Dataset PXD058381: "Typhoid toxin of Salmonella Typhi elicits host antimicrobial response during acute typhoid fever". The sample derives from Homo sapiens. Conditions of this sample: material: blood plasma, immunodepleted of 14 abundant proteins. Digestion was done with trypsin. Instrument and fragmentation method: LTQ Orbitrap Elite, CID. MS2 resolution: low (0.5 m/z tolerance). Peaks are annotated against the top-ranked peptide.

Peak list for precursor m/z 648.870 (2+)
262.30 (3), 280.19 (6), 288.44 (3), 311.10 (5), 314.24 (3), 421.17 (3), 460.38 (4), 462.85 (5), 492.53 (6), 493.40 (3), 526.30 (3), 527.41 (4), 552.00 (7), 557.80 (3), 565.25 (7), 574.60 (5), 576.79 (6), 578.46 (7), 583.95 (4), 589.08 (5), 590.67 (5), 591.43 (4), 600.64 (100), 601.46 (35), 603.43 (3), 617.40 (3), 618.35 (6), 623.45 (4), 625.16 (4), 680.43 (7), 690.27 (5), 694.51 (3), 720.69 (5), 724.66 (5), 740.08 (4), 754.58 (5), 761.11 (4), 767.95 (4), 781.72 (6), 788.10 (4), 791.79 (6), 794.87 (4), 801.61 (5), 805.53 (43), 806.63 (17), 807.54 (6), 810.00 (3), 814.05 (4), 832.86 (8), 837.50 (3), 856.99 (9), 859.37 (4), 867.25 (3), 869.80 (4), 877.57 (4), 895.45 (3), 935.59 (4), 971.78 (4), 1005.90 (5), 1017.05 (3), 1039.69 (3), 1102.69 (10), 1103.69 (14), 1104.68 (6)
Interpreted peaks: 288.44 is y2, 460.38 is y4, 600.64 is y11^2+, 805.53 is y7, 806.63 is y7 M+1, 837.50 is b8, 1102.69 is y10
Possible identities:
  PPPSIPTFATLR - confident
Mods: none
Elemental formula: C61H97N15O16
Monoisotopic mass: 1295.7238 Da
Backbone bonds with an ion: 5 of 11
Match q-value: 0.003
From protein: Beta-2-glycoprotein 1 (APOH, P02749)
Specificity: one end was not made by the enzyme